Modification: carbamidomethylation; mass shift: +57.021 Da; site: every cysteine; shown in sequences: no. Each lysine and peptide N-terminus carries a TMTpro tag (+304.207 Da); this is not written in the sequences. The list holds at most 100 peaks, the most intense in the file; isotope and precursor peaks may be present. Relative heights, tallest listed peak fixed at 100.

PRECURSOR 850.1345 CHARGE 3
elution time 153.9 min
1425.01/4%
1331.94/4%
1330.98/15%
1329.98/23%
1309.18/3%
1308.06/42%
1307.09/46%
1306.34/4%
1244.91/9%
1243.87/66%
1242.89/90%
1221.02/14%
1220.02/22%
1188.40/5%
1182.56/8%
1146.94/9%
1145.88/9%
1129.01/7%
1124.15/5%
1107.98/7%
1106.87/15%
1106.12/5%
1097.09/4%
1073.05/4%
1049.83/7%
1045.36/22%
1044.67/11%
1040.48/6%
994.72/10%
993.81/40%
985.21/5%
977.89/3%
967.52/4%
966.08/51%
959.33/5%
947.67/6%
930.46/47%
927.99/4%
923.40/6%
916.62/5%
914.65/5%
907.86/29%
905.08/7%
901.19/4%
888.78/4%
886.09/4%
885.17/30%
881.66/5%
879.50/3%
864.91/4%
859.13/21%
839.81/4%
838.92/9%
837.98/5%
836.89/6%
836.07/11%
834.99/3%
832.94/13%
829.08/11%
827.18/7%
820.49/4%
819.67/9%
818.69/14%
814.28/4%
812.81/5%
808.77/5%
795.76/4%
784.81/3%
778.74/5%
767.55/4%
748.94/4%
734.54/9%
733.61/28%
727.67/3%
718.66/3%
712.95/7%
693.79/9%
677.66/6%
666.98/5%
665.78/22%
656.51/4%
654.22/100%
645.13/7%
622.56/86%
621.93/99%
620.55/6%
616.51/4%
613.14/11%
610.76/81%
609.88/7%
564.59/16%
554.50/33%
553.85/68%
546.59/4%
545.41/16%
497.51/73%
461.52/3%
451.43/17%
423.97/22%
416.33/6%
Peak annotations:
  545.41 y4
  616.51 y5 +A
  818.69 y7 +TT
  947.67 y8 +E
  1145.88 y10 +PT
  1242.89 y11 +P
  621.93 y11^2+
  1329.98 y12 +S
  665.78 y12^2+
  778.74 y14^2+ +LL
  620.55 b3 +EAD
  733.61 b4 +L
  423.97 b5^2+ +I
  993.81 b6 +F
  1106.87 b7 +L
  1220.02 b8 +L
  610.76 b8^2+
  1307.09 b9 +S
  654.22 b9^2+
  564.59 y10-18^2+
  613.14 y11-18^2+
  693.79 b10-18^2+
  907.86 b14-18^2+
  546.59 y4 isotope
  734.54 b4 isotope
  819.67 y7 isotope
  994.72 b6 isotope
  1107.98 b7 isotope
  1221.02 b8 isotope
  1243.87 y11 isotope
  1308.06 b9 isotope
  1330.98 y12 isotope
First choice: EADLIFLLSPPTETTAELQR
ID confidence: 99%
Could also be: none found
Backbone bonds with an ion: 12 of 19 | Source protein: Protein NLRC5 (NLRC5, Q86WI3) | Position in protein: 807-826 | Taxon: Homo sapiens | Precursor neutral mass: 2547.382 Da

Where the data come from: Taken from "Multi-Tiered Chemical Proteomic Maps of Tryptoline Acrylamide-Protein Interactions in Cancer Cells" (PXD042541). Source species: Homo sapiens. Peptides were produced with trypsin as the protease. Fragmented using CID. Fragments were measured at unit resolution, so match them within 0.5 m/z.